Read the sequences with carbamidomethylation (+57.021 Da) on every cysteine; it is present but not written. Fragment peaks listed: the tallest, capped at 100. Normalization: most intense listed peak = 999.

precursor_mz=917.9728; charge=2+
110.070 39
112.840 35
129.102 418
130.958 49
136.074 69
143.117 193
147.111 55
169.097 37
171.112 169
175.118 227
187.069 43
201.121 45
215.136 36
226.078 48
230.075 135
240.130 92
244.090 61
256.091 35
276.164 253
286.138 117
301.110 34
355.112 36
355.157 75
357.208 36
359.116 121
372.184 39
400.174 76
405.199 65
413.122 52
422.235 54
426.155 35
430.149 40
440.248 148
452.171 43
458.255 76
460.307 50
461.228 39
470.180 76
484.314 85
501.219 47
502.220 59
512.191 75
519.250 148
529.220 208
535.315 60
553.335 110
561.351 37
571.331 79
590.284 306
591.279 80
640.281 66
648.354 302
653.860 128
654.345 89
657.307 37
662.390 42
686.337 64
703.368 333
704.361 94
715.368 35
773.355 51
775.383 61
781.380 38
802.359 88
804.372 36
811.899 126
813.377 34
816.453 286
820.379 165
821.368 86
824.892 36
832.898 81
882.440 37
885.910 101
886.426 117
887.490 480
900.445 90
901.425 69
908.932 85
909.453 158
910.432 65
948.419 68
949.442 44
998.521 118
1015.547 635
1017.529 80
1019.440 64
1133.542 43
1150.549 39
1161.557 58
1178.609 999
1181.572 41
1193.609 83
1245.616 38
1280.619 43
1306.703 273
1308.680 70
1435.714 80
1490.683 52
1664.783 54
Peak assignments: [(175.12, "y(1) +R"), (276.16, "y(2) +T"), (519.25, "y(4) +NE"), (590.28, "y(5) +A"), (703.37, "y(6) +L"), (816.45, "y(7) +L"), (887.49, "y(8) +A"), (1015.55, "y(9) +Q"), (1178.61, "y(10) +Y"), (1306.70, "y(11) +K"), (653.86, "y(11)^2"), (882.44, "y(15)^2"), (171.11, "b(2) +AV"), (286.14, "b(3) +D"), (529.22, "b(5) +NE"), (820.38, "b(7) +KY"), (502.22, "y(4)-17"), (686.34, "y(6)-17"), (998.52, "y(9)-17"), (512.19, "b(5)-17"), (143.12, "a(2)"), (909.45, "precursor-17^2"), (230.08, "int DN"), (244.09, "int NE"), (359.12, "int DNE"), (372.18, "int NEK"), (136.07, "Y immonium")]
Putative IDs:
  AVDNEKYQALLANETR 99%
Modified residues: none | Formula: C78H127N23O28 | Intensity explained: 54% | Backbone bonds with an ion: 13 of 15 | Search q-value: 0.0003 | Observed mass: 1833.931 Da | Order taken from the database: N4-E5, N13-E14

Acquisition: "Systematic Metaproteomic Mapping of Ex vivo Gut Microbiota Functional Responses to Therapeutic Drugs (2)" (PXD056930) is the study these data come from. Experimental condition: organism: human gut metagenome; material: feces (ex vivo cultured gut microbiota). Proteolysis was carried out with trypsin. Instrument: Orbitrap Exploris 480; fragmentation: HCD.